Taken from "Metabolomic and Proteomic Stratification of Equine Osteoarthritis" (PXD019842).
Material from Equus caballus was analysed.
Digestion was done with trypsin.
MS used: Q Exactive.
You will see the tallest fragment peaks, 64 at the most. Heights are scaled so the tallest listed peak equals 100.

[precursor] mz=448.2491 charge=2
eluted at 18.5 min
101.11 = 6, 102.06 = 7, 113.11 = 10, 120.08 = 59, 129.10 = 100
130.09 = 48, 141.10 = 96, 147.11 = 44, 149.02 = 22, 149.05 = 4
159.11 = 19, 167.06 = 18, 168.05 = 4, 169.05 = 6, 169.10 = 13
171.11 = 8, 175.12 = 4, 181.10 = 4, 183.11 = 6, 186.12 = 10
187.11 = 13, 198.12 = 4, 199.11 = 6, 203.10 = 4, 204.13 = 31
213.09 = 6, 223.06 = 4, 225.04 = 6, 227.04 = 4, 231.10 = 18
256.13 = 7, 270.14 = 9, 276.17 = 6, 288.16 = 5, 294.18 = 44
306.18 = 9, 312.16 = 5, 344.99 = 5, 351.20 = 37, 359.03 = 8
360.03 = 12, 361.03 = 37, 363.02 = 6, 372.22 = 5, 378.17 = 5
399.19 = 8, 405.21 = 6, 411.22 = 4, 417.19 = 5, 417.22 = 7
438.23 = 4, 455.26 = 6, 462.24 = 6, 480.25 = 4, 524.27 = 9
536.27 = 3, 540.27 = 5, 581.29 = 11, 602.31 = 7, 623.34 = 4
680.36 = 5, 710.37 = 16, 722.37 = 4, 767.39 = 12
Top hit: [Carbamidomethyl]-KSVTEFK
Certainty: 0.55
Could also be: K[Carbamidomethyl]SVTEFK (confidence 0.30)
These differ only in where the modification sits.
Observed mass: 894.484 Da
Fragment ions for the leading candidate:
- imm K, 101.11
- imm E, 102.06
- imm F, 120.08
- y1-H2O, 129.10
- y1-NH3, 130.09
- y1, 147.11
- b1, 186.12
- b2-NH3, 256.13
- SVT-H2O internal, 270.14
- y2-H2O, 276.17
- SVT internal, 288.16
- y2, 294.18
- b3, 372.22
- TEF internal, 378.17
- y3-H2O, 405.21
- b4-H2O, 455.26
- y4, 524.27
- b5, 602.31
- y5, 623.34
- y6, 710.37